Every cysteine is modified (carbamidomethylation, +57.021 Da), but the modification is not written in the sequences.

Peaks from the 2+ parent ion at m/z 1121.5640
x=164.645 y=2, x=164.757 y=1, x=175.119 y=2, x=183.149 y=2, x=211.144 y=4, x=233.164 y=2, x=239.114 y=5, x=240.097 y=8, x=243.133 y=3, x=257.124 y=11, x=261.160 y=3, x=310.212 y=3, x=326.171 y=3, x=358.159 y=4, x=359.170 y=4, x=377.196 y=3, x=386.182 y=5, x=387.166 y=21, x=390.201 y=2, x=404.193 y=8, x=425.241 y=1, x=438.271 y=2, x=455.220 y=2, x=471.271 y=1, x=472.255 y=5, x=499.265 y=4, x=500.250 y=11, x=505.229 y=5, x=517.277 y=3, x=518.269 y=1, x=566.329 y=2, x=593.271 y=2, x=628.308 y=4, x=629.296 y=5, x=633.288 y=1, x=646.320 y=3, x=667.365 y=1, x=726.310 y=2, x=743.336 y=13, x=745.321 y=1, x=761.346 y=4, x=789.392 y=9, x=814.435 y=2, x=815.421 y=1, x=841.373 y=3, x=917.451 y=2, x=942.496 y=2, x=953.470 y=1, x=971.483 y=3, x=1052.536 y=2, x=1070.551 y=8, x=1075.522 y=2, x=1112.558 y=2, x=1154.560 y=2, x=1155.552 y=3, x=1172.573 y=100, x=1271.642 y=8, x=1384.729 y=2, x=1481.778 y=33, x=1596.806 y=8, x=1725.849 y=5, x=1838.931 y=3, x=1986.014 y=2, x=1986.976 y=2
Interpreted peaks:
ion	m/z
y1 +R	175.12
y3 +AM	377.20
y5 +SE	593.27
y7 +PV	789.39
y8 +Q	917.45
y10 +GT	1075.52
y11 +P	1172.57
y12 +V	1271.64
y13 +L	1384.73
y14 +P	1481.78
y15 +D	1596.81
y16 +E	1725.85
y17 +L	1838.93
y18 +F	1986.01
b2 +QQ	257.12
b3 +F	404.19
b4 +L	517.28
b5 +E	646.32
b6 +D	761.35
b8 +PL	971.48
b9 +V	1070.55
y11-H2O	1154.56
y11-NH3	1155.55
b2-H2O	239.11
b2-NH3	240.10
b3-H2O	386.18
b3-NH3	387.17
b4-H2O	499.27
b4-NH3	500.25
b5-H2O	628.31
b5-NH3	629.30
b6-H2O	743.34
b7-NH3	841.37
b8-H2O	953.47
b9-H2O	1052.54
parent-H2O++	1112.56
internal PL-CO	183.15
internal PL	211.14
internal FL-CO	233.16
internal LE	243.13
internal FL	261.16
internal PLV	310.21
internal DPL	326.17
internal LED	358.16
internal FLE	390.20
internal DPLV	425.24
internal FLED	505.23
Likeliest peptide: QQFLEDPLVPGTQPVSEAMR (secure, 99%)
Mods: none
Matched intensity: 92%
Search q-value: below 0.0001
Species: Leishmania tarentolae
Observed mass: 2241.113 Da
Order not shown by the fragments: G11-T12, P14-V15, S16-E17, A18-M19

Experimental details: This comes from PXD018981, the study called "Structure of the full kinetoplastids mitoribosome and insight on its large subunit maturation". The study's record names Leishmania tarentolae and Trypanosoma cruzi cruzi. Digestion was done with trypsin. MS instrument: Q Exactive | fragmentation: HCD.